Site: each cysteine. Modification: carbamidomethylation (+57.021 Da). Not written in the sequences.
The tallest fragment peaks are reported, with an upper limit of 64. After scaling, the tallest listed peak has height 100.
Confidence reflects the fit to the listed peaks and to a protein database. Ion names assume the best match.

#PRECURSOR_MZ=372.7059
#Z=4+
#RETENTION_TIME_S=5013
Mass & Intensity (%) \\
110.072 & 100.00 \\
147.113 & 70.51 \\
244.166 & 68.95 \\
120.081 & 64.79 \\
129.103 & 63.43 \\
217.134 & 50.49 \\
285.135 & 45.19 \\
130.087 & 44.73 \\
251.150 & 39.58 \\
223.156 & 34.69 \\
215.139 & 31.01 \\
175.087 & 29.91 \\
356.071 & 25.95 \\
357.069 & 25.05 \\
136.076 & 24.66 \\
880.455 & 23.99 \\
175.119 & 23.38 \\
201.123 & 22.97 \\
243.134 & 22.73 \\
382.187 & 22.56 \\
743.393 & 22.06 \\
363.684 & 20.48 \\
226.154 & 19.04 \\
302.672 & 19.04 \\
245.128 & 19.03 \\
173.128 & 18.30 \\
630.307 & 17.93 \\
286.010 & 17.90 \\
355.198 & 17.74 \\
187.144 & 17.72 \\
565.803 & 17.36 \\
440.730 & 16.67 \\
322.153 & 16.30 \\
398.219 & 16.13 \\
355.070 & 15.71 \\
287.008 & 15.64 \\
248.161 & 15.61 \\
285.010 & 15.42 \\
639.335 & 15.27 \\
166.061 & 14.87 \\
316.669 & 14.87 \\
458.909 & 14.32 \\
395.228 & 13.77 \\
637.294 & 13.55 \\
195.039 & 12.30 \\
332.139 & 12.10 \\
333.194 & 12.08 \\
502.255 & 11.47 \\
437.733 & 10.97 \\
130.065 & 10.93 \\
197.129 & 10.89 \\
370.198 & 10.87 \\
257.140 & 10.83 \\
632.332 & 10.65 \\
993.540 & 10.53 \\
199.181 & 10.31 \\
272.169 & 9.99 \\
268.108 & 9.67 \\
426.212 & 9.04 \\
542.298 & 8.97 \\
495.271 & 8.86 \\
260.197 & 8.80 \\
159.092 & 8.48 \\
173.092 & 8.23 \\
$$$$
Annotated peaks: {"imm. H": 110.072, "y1": 147.113, "y2": 244.166, "imm. F": 120.081, "y1-H2O": 129.103, "y1-NH3": 130.087, "y7": 880.455, "int. PFH": 382.187, "y6": 743.393, "y6-NH3^2": 363.684, "y2-H2O": 226.154, "y5": 630.307, "y3-NH3": 355.198, "y9^2": 565.803, "y7^2": 440.730, "int. FHI": 398.219, "y10^2": 639.335, "y11^3": 458.909, "int. PFHIH": 632.332, "y8": 993.540, "b4": 495.271}
Match: IPFHIHLEEQPK
Match confidence: near certain
Lower-ranked matches: nothing close
PTMs: none; Molecular formula: C70H106N18O18; Monoisotopic mass: 1486.7932 Da; Bond coverage: 9 of 11; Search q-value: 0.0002; Source protein: Amidohydrolase-related domain-containing protein (cpin-1, Q20166); Organism: Caenorhabditis elegans; Precursor neutral mass: 1486.794 Da; Residues the ladder does not order: E8-Q10

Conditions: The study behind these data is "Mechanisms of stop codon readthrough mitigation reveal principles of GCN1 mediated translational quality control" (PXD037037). Species listed for the study: Caenorhabditis elegans and Homo sapiens. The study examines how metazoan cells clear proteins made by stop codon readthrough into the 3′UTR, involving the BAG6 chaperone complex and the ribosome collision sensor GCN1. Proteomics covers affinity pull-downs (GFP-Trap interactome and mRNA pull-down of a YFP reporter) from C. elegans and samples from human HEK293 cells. Proteins were digested with trypsin. The peptide ions were fragmented by HCD; the mass spectrometer was Q Exactive HF.